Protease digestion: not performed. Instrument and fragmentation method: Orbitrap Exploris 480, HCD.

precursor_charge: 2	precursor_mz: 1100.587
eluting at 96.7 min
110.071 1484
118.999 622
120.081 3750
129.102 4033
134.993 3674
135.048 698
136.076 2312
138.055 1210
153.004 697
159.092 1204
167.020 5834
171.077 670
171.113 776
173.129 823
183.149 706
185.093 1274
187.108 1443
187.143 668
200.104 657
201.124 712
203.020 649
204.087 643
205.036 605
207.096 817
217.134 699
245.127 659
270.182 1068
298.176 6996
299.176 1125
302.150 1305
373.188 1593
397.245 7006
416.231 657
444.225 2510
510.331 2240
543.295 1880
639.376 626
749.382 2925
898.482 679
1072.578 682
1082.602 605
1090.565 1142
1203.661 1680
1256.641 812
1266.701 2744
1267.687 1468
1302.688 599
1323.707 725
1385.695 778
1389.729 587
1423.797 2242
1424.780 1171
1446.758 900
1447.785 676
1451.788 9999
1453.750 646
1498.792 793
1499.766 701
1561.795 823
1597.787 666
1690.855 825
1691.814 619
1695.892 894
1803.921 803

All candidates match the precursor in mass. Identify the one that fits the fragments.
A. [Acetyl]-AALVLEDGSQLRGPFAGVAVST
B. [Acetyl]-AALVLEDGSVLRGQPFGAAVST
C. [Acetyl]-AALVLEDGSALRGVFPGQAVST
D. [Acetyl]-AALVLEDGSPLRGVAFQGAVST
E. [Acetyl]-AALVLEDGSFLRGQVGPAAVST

Answer: B, [Acetyl]-AALVLEDGSVLRGQPFGAAVST.

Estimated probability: 99%
Ions assigned: 120.081 = imm F, 171.113 = internal-AV, 185.093 = b2, 187.108 = internal-SV, 200.104 = internal-GAA, 207.096 = y2, 217.134 = internal-PF-CO, 245.127 = internal-PF, 270.182 = a3, 298.176 = b3, 302.150 = internal-PFG, 373.188 = internal-QPF, 397.245 = b4, 444.225 = internal-PFGAA, 510.331 = b5, 543.295 = internal-PFGAAV, 639.376 = b6, 749.382 = y8, 1090.565 = y11, 1203.661 = y12, 1266.701 = b12, 1323.707 = b13, 1389.729 = y14, 1423.797 = a14, 1446.758 = y15, 1451.788 = b14, 1561.795 = y16, 1690.855 = y17, 1695.892 = b16, 1803.921 = y18